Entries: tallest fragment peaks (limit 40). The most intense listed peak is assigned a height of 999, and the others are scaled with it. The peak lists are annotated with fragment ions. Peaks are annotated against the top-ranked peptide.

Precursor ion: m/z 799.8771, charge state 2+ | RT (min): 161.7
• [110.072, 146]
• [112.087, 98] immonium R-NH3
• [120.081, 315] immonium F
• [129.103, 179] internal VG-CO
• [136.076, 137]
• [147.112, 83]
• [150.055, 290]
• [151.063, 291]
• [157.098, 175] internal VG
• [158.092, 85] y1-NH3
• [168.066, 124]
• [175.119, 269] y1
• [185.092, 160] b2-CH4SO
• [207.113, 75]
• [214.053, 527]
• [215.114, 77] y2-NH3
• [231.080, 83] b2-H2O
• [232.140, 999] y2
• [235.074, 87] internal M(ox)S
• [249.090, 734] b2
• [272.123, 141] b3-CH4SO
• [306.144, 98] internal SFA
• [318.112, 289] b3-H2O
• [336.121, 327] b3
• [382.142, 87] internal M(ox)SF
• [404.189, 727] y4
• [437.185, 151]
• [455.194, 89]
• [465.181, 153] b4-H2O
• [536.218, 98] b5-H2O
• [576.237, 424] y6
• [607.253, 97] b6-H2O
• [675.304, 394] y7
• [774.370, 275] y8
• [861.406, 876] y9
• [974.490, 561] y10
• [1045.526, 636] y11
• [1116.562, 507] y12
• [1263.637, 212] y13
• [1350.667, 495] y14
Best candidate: TM(ox)SFAALSVVGDGDGR (99%)
Chemical formula: C66H107N19O25S; Theoretical neutral mass: 1597.7406 Da; Explained intensity: 83%; Bond coverage: 12 of 15; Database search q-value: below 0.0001; Species: Bordetella bronchiseptica; Precursor neutral mass: 1597.740 Da; Residues whose order the peaks leave open: T1-M2, G11-D12, G13-D14

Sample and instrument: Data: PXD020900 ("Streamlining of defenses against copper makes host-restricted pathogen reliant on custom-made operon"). Sampled organism(s): Bordetella bronchiseptica. Experimental condition: material: cells; medium: Stainer-Scholte medium. The digesting enzyme was trypsin. For these measurements the instrument was Q Exactive.